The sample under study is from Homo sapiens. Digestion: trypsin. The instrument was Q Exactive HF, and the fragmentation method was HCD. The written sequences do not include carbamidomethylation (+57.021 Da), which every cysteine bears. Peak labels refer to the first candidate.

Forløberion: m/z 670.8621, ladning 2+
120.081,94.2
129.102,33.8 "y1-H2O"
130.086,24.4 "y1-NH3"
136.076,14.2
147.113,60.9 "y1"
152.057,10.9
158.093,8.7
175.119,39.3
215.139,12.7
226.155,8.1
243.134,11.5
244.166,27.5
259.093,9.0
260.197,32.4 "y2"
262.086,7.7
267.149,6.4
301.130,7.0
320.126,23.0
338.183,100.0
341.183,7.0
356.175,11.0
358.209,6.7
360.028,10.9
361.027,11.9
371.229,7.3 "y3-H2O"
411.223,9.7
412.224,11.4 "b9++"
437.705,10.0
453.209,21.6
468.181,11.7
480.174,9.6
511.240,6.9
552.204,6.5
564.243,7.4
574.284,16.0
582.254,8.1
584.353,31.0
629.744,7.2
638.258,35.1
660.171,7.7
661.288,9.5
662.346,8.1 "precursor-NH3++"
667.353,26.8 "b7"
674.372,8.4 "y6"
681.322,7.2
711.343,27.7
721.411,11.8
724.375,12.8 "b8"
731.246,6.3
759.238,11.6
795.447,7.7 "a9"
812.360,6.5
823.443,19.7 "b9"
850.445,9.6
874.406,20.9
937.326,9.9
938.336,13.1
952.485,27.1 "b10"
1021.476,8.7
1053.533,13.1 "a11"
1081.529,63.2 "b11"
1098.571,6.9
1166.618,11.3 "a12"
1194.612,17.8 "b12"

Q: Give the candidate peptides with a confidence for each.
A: RLGAGPDGVEEIK
Estimated probability: 99%

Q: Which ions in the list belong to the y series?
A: y1, y2 and y6.

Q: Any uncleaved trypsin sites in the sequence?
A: Yes; the enzyme missed 1, after R1.

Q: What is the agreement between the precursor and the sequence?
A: Error in ppm: +0.1 (calculated m/z 670.8621).

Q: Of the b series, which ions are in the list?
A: b7, b8, b9, b10, b11 and b12.